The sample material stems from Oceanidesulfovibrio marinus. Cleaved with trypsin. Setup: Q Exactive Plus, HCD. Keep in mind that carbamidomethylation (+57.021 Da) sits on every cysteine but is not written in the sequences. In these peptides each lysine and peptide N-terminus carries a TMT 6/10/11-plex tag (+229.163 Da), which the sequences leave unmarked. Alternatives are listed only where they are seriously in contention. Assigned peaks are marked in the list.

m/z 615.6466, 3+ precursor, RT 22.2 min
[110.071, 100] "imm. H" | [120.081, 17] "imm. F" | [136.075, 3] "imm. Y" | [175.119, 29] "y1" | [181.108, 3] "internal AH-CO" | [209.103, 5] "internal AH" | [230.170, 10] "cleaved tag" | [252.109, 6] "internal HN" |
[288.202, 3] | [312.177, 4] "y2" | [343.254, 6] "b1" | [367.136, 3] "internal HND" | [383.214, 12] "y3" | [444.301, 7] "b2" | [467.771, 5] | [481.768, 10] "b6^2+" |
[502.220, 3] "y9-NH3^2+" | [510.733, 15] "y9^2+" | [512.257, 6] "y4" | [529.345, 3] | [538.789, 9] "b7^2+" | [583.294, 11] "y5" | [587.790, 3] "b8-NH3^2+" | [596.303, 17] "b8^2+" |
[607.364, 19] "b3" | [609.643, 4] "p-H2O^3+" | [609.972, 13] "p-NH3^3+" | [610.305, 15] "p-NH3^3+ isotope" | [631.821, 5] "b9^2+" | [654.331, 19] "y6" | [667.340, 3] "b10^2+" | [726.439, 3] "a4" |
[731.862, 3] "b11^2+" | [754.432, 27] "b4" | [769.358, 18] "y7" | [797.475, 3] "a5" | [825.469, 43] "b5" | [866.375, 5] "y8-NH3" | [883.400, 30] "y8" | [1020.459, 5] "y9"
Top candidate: ITYFAHNDAAEAHR, probability 99%
Modified residues: only the fixed ones
Formula: C79[13C]4H122N23[15N]O24
Matched intensity: 98%
Cleavages seen: 13 of 13
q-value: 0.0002
Organism: Oceanidesulfovibrio marinus
Measured neutral mass: 1843.918 Da
Residues the ladder does not order: none